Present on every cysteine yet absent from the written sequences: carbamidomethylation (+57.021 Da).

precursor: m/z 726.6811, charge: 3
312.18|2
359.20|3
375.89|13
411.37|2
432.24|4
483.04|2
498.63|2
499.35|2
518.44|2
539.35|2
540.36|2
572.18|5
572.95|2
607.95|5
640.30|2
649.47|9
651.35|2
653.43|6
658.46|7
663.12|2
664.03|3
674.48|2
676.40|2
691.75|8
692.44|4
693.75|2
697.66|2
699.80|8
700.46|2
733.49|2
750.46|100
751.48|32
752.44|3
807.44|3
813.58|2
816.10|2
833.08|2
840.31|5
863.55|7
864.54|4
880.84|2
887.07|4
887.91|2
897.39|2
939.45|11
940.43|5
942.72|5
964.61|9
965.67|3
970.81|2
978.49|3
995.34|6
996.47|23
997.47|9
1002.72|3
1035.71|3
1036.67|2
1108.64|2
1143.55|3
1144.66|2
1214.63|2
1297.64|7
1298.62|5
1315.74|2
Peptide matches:
1) [+42.0106]-M[+15.9949]DDKEYVGFATLPNQVHR - 99%
Modified residues: acetylation on the N-terminus and oxidation on M1; Elemental formula: C95H144N26O31S; Theoretical neutral mass: 2177.0212 Da; Intensity explained: 65%; Backbone bonds with an ion: 13 of 17; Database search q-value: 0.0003
Labelled peaks: 312.18 -> y2 | 411.37 -> y3 | 539.35 -> y4 | 653.43 -> y5 | 750.46 -> y6 | 375.89 -> y6(2+) | 863.55 -> y7 | 964.61 -> y8 | 1035.71 -> y9 | 816.10 -> y14(2+) | 840.31 -> b6 | 939.45 -> b7 | 996.47 -> b8 | 1143.55 -> b9 | 1214.63 -> b10 | 607.95 -> b10(2+) | 1315.74 -> b11 | 658.46 -> b11(2+) | 1002.72 -> b17(2+) | 733.49 -> y6-NH3 | 978.49 -> b8-H2O | 1297.64 -> b11-H2O | 649.47 -> b11-H2O(2+) | 864.54 -> y7 isotope | 940.43 -> b7 isotope | 965.67 -> y8 isotope | 997.47 -> b8 isotope | 1036.67 -> y9 isotope | 1144.66 -> b9 isotope

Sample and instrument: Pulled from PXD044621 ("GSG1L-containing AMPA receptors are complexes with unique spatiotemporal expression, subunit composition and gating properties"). The sample originates from Rattus norvegicus. Sample conditions: material: brain membranes; extract: affinity purified protein complexes, in-gel tryptic digest. The proteins were cleaved with trypsin. The instrument in this experiment was LTQ Orbitrap Elite. Expect fragment mass errors of up to 0.5 m/z.